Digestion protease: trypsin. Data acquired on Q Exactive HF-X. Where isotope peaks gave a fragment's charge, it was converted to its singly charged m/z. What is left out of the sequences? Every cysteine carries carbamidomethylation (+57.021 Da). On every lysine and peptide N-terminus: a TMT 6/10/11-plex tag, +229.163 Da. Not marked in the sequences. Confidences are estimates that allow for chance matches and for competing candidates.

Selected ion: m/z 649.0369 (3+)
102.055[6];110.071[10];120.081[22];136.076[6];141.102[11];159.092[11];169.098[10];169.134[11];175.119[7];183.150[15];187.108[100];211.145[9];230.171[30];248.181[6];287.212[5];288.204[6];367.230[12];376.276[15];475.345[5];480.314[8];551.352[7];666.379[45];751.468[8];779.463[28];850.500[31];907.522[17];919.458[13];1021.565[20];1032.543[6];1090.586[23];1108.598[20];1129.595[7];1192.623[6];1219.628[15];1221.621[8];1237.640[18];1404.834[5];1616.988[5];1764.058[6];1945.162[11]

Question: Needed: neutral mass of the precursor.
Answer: 1944.089 Da, found by subtracting 1.00728 from the m/z and multiplying the difference by 3.

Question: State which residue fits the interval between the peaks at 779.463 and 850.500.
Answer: The step is 71.037; alanine (A) has residue mass 71.037 and matches it.

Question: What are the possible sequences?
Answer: HIADLAGNSEVILPVPA (confidence 99%)

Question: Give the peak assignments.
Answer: imm. E 102.06, imm. H 110.07, y2-H2O 169.10, internal LP-CO 183.15, y2 187.11, internal LP 211.15, whole tag 230.17, b1 367.23, b2 480.31, b3 551.35, b4 666.38, a5 751.47, b5 779.46, b6 850.50, b7 907.52, b8 1021.57, b9-H2O 1090.59, b9 1108.60, b10-H2O 1219.63, b10 1237.64

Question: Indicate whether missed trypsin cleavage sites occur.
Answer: It has none.

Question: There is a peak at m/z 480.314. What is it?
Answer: That peak, m/z 480.314, is b2: the first 2 residues (HI), charge 1+.

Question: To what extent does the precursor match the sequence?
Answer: theoretical_mz=649.0367; error=+0.3 ppm.